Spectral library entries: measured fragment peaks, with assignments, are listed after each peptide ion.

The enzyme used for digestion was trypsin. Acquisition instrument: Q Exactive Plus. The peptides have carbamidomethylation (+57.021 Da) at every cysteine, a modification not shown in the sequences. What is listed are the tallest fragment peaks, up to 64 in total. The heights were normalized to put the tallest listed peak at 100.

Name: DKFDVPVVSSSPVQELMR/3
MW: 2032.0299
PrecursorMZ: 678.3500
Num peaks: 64
147.113 4
157.060 3
159.091 8
169.133 19 int VP-CO
173.128 11
175.117 13 y1
187.107 17 int VS
197.128 14 int VP
201.123 5
215.103 5 int DV
215.139 3
223.155 11
226.118 9 b2-H2O
227.103 4 b2-NH3
235.119 4
244.092 4
244.128 4 b2
251.150 9
272.171 4
296.196 4 int VPV
306.157 3 y2
325.188 3 int PVQ
351.675 12 b6²⁺
391.196 4 b3
398.218 43
401.213 3 b7²⁺
419.242 4 y3
436.737 29 y7²⁺
450.745 3 b8²⁺
480.252 4 y8²⁺
485.254 3 b9-H2O²⁺
511.302 10
548.291 13 y4
558.296 3
567.283 3 y10²⁺
605.292 36 b5
659.329 4 y5-NH3
676.342 31 y5
692.303 3
693.306 3
702.345 12 b6
725.903 4
775.413 14 y6
790.430 3
801.414 53 b7
845.454 74
872.464 100 y7
900.491 13 b8
956.569 3
957.565 3
958.540 13
959.508 20 y8
960.499 10
1006.510 3
1010.505 4
1046.535 18 y9
1056.528 3 b10-H2O
1095.590 8
1097.542 5
1133.561 31 y10
1144.565 3 b11-NH3
1155.572 3
1232.624 3 y11
1233.622 4
Match confidence: 0.99

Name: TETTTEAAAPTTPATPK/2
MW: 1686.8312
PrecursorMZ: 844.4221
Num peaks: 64
185.092 9
203.102 10 a2
213.087 3 b2-H2O
226.155 2 y2-H2O
231.097 21 b2
244.165 19 y2
286.140 5
296.124 2
302.134 4 int TEA
314.134 11 b3-H2O
332.144 10 b3
345.211 5 y3
355.160 3
385.171 4
397.171 6
403.181 2 int TTEA
415.182 14 b4-H2O
425.167 2
426.197 2
433.192 5 b4
456.207 3
468.208 2
480.209 2
486.218 3
495.290 4 y5-H2O
498.219 8
513.303 26 y5
516.233 7 b5-H2O
533.271 2
539.246 4
544.224 3
551.278 3
557.258 4
569.298 7
609.252 5
610.279 2
614.349 4 y6
627.264 8
628.280 3
645.270 7 b6-H2O
646.282 3
680.289 5
698.295 7
711.362 5
716.307 8 b7-H2O
734.318 4 b7
751.336 3
769.331 6
787.341 10 b8-H2O
794.441 5 y8-H2O
805.359 4 b8
812.450 100 y8
826.415 4
840.373 6
858.383 7 b9-H2O
865.480 2 y9-H2O
876.394 4 b9
883.488 50 y9
954.524 45 y10
1025.560 40 y11
1154.604 23 y12
1255.657 18 y13
1356.697 7 y14
1457.747 5 y15
Match confidence: 0.99